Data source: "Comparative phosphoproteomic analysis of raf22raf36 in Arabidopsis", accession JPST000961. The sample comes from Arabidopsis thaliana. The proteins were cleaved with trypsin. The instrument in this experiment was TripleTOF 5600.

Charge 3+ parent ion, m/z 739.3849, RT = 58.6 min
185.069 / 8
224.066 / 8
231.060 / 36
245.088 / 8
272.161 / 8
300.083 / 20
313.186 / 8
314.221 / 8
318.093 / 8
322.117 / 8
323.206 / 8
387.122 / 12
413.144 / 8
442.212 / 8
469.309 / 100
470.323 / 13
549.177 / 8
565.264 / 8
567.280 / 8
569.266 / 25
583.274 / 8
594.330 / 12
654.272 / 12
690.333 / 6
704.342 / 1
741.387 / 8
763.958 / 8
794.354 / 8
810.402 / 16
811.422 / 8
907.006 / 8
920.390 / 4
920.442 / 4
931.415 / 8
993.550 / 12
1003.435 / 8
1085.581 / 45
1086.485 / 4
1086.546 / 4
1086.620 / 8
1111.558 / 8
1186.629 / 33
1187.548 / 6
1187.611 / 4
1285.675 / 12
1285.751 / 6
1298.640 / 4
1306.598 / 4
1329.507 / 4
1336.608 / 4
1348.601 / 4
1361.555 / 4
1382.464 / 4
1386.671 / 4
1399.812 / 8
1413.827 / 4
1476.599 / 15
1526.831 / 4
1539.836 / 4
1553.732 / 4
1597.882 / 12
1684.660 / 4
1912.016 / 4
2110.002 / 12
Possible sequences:
* DDSSTLAQIVTPTTTTDPPKK (90%)
Formula: C94H158N24O37; Intensity explained: 46%; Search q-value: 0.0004; Observed mass: 2215.133 Da; Order not fixed by the main ion series: S4-L6, Q8-I9, P12-D17, P18-K21
Fragment ions: b_2 = 231.06 | b_3-H2O = 300.08 | LAQ internal = 313.19 | b_3 = 318.09 | PPK internal = 323.21 | b_4-H2O = 387.12 | y_4 = 469.31 | b_9 = 931.42 | y_19++ = 993.55 | y_10 = 1085.58 | y_11 = 1186.63 | y_12 = 1285.68 | y_14 = 1526.83 | y_15 = 1597.88